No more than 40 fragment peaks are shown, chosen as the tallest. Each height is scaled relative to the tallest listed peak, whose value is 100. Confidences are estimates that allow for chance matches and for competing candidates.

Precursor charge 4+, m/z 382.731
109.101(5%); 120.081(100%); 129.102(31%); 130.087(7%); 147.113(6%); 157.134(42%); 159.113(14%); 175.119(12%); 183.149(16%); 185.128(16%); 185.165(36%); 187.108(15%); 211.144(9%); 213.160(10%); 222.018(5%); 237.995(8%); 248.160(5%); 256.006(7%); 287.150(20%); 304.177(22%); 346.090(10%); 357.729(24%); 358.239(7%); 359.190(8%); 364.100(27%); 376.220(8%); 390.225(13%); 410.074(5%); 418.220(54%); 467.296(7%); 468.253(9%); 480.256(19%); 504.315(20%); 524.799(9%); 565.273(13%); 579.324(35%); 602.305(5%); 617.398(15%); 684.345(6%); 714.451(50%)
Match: FRNPSVLPLKQTK - confident, 99%
Calculated mass: 1526.8933 Da | Matched intensity: 69% | Bond coverage: 9 of 12 | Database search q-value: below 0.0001 | Source protein: Uncharacterized protein (LtaPh_3654300, A0A640KW84) | Organism: Leishmania tarentolae | Measured neutral mass: 1526.895 Da | Order not shown by the fragments: F1-R2, P4-S5, V6-L7
Interpreted peaks: 120.081 is Imm-F; 129.102 is y1-H2O; 130.087 is y1-NH3; 147.113 is y1; 159.113 is internal SV-CO; 183.149 is internal LP-CO; 185.165 is internal VL-CO; 187.108 is internal SV; 211.144 is internal LP; 213.160 is internal VL; 248.160 is y2; 287.150 is b2-NH3; 304.177 is b2; 357.729 is y6^2+; 359.190 is y3-NH3; 376.220 is y3; 390.225 is a3; 418.220 is b3; 467.296 is internal PLKQ; 504.315 is y4; 602.305 is b5; 617.398 is y5; 684.345 is b6-NH3; 714.451 is y6

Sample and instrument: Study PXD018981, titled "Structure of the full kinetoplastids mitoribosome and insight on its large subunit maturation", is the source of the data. Species in the dataset: Leishmania tarentolae and Trypanosoma cruzi cruzi. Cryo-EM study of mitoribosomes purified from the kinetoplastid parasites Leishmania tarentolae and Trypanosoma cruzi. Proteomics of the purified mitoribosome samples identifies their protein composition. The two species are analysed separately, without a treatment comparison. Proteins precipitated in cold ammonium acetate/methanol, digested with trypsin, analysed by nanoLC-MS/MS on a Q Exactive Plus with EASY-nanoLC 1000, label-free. The peptides result from digestion with trypsin. Fragmentation technique: HCD.